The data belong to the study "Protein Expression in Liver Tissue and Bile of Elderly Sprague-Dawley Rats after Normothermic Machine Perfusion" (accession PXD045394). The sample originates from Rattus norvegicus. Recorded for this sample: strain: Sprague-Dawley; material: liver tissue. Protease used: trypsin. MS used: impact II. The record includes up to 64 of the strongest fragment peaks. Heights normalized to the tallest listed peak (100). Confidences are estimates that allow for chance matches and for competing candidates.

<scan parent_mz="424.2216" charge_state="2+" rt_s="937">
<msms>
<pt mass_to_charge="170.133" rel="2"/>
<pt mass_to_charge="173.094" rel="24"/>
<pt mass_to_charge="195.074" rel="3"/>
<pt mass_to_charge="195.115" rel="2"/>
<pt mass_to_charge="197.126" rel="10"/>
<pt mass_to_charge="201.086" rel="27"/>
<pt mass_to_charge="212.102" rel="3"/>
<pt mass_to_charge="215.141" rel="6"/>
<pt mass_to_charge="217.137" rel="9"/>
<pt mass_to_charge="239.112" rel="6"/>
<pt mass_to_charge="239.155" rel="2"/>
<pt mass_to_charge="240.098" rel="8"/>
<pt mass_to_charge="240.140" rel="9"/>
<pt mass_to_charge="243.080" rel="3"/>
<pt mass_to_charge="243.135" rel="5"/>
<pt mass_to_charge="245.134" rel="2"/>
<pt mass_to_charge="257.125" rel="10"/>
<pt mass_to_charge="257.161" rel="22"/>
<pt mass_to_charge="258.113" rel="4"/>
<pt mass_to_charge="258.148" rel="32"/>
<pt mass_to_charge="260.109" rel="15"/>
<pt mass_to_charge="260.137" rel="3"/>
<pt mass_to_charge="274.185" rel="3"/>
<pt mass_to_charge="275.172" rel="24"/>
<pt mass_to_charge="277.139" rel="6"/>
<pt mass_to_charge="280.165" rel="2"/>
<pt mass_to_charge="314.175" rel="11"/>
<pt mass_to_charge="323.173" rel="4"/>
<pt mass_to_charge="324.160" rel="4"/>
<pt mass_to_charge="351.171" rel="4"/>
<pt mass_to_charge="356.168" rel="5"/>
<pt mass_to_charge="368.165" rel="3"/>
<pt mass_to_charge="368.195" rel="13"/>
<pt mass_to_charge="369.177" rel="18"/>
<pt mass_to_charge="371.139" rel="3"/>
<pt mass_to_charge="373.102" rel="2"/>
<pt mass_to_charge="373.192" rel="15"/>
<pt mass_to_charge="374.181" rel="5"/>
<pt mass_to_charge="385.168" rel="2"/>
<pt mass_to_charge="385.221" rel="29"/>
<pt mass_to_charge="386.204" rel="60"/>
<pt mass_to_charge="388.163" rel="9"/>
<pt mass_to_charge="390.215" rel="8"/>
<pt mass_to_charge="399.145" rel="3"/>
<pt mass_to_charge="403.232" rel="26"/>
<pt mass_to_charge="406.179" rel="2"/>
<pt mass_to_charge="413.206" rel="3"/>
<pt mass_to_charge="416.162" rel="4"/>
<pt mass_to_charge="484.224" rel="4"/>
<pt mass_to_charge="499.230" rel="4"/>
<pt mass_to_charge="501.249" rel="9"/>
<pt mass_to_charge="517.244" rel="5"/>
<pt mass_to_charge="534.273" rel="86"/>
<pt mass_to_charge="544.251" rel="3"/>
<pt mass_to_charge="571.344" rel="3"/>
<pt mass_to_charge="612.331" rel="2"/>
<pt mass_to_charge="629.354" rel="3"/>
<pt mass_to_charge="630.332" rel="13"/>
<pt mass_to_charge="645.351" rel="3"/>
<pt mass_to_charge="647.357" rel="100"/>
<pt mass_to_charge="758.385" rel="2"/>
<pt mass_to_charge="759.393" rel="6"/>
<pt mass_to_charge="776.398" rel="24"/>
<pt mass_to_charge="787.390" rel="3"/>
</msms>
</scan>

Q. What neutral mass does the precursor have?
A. The value is 846.429 Da, the product of (m/z − 1.00728) and 2.

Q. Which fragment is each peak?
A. 275.172 (y2 +QK), 403.232 (y3 +Q), 534.273 (y4 +M), 647.357 (y5 +L), 776.398 (y6 +E), 201.086 (b2 +AE), 314.175 (b3 +L), 257.161 (y2-H2O), 258.148 (y2-NH3), 385.221 (y3-H2O), 386.204 (y3-NH3), 517.244 (y4-NH3), 630.332 (y5-NH3), 758.385 (y6-H2O), 173.094 (a2), 215.141 (int(EL-CO)), 217.137 (int(LM-CO)), 243.135 (int(EL)), 245.134 (int(LM)), 257.125 (int(QQ)), 260.109 (int(MQ)), 373.192 (int(LMQ)), 388.163 (int(MQQ)), 501.249 (int(LMQQ))

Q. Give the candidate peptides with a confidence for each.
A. AELMQQK (0.99)